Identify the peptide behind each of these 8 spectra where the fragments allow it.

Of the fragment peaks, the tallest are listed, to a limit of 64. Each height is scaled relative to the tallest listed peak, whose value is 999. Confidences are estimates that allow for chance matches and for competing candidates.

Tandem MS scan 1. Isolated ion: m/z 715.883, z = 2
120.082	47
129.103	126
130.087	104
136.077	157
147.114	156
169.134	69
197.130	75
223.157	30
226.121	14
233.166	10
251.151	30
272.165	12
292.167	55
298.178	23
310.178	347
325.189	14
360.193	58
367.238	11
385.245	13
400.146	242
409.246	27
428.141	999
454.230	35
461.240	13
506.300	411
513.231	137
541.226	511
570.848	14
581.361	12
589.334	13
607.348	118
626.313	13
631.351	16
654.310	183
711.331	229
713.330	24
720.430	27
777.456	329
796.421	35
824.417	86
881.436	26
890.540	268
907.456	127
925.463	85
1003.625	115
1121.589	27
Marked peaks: y1 = 147.114, y2 = 310.178, y3 = 409.246, y4 = 506.300, y5 = 607.348, y6 = 720.430, y7 = 777.456, y8 = 890.540, y9 = 1003.625, y10++ = 570.848, b3 = 428.141, b4 = 541.226, b5 = 654.310, b6 = 711.331, b7 = 824.417, b8 = 925.463, b10 = 1121.589, y1-H2O = 129.103, y1-NH3 = 130.087, y2-H2O = 292.167, y5-H2O = 589.334, b8-H2O = 907.456, b8-H2O++ = 454.230, a3 = 400.146, a4 = 513.231, a5 = 626.313, a7 = 796.421, internal PV-CO = 169.134, internal PV = 197.130, internal HL-CO = 223.157, internal HL = 251.151, internal TPV = 298.178, internal PVY = 360.193, internal LGIT = 385.245, internal TPVY = 461.240, imm. F = 120.082, imm. Y = 136.077
Matches:
* C[Pyro-carbamidomethyl]FHLLGITPVYK, 75%
* something unlisted, 25%
Precursor neutral mass: 1429.751 Da

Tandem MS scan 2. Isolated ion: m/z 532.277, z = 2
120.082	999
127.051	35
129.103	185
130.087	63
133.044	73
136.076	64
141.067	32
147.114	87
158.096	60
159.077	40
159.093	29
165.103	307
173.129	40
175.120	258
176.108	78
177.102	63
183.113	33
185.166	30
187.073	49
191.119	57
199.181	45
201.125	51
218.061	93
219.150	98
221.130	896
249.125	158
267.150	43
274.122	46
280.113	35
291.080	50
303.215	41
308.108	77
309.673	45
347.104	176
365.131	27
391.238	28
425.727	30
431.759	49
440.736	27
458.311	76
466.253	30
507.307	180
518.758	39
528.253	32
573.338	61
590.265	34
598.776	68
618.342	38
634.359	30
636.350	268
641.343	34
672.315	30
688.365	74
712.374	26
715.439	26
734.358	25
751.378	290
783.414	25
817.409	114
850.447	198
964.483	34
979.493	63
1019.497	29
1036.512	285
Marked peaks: y1 = 175.120, y4 = 458.311, y5 = 573.338, y6 = 688.365, y7 = 817.409, y8 = 964.483, a2 = 219.150, imm. F = 120.082
Matches:
* VFEDN[Deamidated]GLIR, 90%
Molecular formula: C47H74N12O16
Monoisotopic mass: 1062.5346 Da
Backbone bonds with an ion: 6 of 8
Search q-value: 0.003
Precursor neutral mass: 1062.539 Da
Stretches of unproven order: G6-I8

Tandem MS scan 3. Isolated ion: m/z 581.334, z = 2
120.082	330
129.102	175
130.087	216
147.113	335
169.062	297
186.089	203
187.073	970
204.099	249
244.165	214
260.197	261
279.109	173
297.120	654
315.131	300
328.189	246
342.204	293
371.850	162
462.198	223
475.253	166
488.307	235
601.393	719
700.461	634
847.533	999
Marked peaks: y1 = 147.113, y2 = 260.197, y4 = 488.307, y5 = 601.393, y6 = 700.461, y7 = 847.533, b2 = 187.073, b3 = 315.131, b4 = 462.198, y1-H2O = 129.102, y1-NH3 = 130.087, b2-H2O = 169.062, b3-H2O = 297.120, internal VLD = 328.189, internal LDL = 342.204, internal FVLD = 475.253, imm. F = 120.082
Matches:
* [Formyl]-SAQFVLDLLK, 65%
* S[Formyl]AQFVLDLLK, 25%
Precursor neutral mass: 1160.653 Da

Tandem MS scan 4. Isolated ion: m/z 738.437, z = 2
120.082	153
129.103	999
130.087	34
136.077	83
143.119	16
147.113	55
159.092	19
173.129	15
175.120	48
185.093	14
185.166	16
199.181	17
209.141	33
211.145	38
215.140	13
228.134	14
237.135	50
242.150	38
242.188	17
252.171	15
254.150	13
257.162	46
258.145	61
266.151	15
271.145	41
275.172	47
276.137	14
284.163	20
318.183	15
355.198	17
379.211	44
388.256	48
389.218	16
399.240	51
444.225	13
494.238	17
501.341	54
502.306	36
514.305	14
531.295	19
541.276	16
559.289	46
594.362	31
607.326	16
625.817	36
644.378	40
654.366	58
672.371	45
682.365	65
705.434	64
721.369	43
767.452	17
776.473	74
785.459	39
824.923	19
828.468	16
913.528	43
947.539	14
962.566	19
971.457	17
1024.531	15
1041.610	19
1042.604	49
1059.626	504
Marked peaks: y1 = 147.113, y2 = 275.172, y3 = 388.256, y4 = 501.341, y6 = 705.434, y7 = 776.473, y9 = 962.566, y10 = 1059.626, y11++ = 594.362, b4 = 514.305, b8 = 828.468, y1-H2O = 129.103, y1-NH3 = 130.087, y2-H2O = 257.162, y2-NH3 = 258.145, y10-H2O = 1041.610, y10-NH3 = 1042.604, b2-H2O = 271.145, b3-H2O = 399.240, internal VAG = 228.134, internal PSV-H2O = 266.151, internal AGF = 276.137, internal PSV = 284.163, internal GFL = 318.183, internal PSVA = 355.198, internal AGFL = 389.218, internal FLLQ = 502.306, internal PSVAGF = 559.289, imm. F = 120.082
Matches:
* [Formyl]-FLKPSVAGFLLQK, 90%
Molecular formula: C72H114N16O17
Monoisotopic mass: 1474.8548 Da
Backbone bonds with an ion: 10 of 12
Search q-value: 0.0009
Precursor neutral mass: 1474.859 Da
Stretches of unproven order: F1-L2, S5-V6

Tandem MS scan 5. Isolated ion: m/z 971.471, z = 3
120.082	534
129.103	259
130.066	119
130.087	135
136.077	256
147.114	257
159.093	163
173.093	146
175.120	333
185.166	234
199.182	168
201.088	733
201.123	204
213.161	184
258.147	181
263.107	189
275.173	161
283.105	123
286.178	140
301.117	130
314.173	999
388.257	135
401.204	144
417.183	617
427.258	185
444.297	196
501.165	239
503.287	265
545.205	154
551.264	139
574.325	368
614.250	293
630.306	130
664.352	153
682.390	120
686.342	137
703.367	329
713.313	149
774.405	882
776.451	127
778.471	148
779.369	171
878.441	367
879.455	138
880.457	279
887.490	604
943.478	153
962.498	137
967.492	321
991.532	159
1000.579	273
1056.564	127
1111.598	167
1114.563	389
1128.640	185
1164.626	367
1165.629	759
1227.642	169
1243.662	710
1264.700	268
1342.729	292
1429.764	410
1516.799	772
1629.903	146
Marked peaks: y1 = 175.120, y4 = 444.297, y8 = 880.457, y9 = 967.492, y10 = 1114.563, y11 = 1227.642, b2 = 213.161, a2 = 185.166, imm. F = 120.082, imm. Y = 136.077, imm. W = 159.093
Matches:
* VIYC[Carbamidomethyl]TSLNWSADGNTLFSGYTDGVIR via the M+3 peak, 85%
* something unlisted, 15%
Molecular formula: C129H193N33O42S
Monoisotopic mass: 2908.3702 Da
Backbone bonds with an ion: 7 of 25
Species: Arabidopsis thaliana
Precursor neutral mass: 2911.391 Da (M+3 peak)
Stretches of unproven order: V1-I2, Y3-T15, G19-D22, G23-I25

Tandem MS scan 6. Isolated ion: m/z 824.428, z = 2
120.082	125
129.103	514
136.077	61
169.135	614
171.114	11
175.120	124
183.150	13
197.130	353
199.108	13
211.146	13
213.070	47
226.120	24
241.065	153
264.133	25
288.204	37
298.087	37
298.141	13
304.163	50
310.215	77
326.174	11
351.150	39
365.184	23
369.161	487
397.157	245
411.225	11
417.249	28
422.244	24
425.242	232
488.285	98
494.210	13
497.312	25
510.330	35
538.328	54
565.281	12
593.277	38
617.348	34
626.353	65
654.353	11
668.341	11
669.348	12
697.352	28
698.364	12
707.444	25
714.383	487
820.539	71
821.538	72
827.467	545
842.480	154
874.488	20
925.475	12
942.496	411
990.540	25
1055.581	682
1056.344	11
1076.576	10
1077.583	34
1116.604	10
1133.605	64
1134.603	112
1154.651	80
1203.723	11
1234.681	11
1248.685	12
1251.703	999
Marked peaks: y1 = 175.120, y2 = 304.163, y3 = 417.249, y4 = 488.285, y6 = 714.383, y7 = 827.467, y8 = 942.496, y9 = 1055.581, y10 = 1154.651, y11 = 1251.703, y11++ = 626.353, b2 = 241.065, b3 = 298.087, b4 = 397.157, b5 = 494.210, b6 = 593.277, y6-NH3 = 697.352, y8-NH3 = 925.475, y11-NH3 = 1234.681, y11-H2O++ = 617.348, a2 = 213.070, a4 = 369.161, a6 = 565.281, internal VP-CO = 169.135, internal LP-CO = 183.150, internal VP = 197.130, internal LP = 211.146, internal PEA = 298.141, internal PVI = 310.215, internal DLP = 326.174, internal LPEA = 411.225, internal PVID = 425.242, internal PVIDL = 538.328
Matches:
* C[Pyro-carbamidomethyl]PGVPVIDLPEAIER, 75%
* something unlisted, 25%
Precursor neutral mass: 1646.841 Da

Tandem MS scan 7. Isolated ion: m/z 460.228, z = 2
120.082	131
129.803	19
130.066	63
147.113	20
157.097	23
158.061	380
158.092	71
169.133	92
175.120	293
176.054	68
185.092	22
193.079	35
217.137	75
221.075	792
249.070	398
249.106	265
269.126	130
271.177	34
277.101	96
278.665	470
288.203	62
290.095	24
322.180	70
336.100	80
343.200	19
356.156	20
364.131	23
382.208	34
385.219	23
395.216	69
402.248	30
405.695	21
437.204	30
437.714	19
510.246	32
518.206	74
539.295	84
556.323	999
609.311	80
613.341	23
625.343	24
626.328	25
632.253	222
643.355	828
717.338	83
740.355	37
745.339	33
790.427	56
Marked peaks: no ion series assigned
Matches: unidentified
Precursor neutral mass: 918.441 Da

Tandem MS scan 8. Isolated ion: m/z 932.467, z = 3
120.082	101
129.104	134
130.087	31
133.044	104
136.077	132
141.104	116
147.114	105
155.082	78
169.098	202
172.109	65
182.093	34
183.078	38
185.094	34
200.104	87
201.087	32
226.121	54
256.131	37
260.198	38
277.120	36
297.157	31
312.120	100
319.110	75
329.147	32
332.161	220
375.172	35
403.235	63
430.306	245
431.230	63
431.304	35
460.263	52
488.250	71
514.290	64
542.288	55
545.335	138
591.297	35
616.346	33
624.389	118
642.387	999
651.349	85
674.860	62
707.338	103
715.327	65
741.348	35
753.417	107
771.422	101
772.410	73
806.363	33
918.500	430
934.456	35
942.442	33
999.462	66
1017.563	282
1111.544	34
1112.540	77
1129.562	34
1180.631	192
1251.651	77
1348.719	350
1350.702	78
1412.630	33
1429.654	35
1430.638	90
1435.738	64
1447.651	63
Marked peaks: y1 = 147.114, y2 = 260.198, y4 = 430.306, y5 = 545.335, y6 = 642.387, y7 = 771.422, y8 = 918.500, y9 = 1017.563, y10 = 1180.631, y11 = 1251.651, y12 = 1348.719, y12++ = 674.860, y13 = 1435.738, b2 = 200.104, b3 = 329.147, b11 = 1129.562, b14 = 1447.651, y1-H2O = 129.104, y1-NH3 = 130.087, y7-H2O = 753.417, b2-H2O = 182.093, b2-NH3 = 183.078, b3-NH3 = 312.120, b9-NH3 = 942.442, b10-NH3 = 999.462, b11-H2O = 1111.544, b11-NH3 = 1112.540, b14-H2O = 1429.654, b14-NH3 = 1430.638, b14-H2O++ = 715.327, a2 = 172.109, internal PA-CO = 141.104, internal PA = 169.098, internal SP = 185.094, internal AE = 201.087, internal ASP = 256.131, internal FE = 277.120, internal C[Carbamidomethyl]AS = 319.110, internal PAY = 332.161, internal PAYV = 431.230, internal PYGGI = 488.250, internal PAYVFE = 707.338, imm. F = 120.082, imm. C(cam) = 133.044, imm. Y = 136.077
Matches:
* QAEANKPYGGIC[Carbamidomethyl]ASPAYVFEPN[Deamidated]GLLK, 99%
Molecular formula: C126H191N31O39S
Monoisotopic mass: 2794.3636 Da
Backbone bonds with an ion: 15 of 25
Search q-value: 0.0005
Precursor neutral mass: 2794.379 Da
Stretches of unproven order: Q1-A2, A4-I11, C12-A13, G23-L24

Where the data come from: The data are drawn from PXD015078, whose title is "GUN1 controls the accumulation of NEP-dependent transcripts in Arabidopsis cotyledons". The sample is from Arabidopsis thaliana. The enzyme used for digestion was trypsin. Tandem mass spectra were obtained on Q Exactive.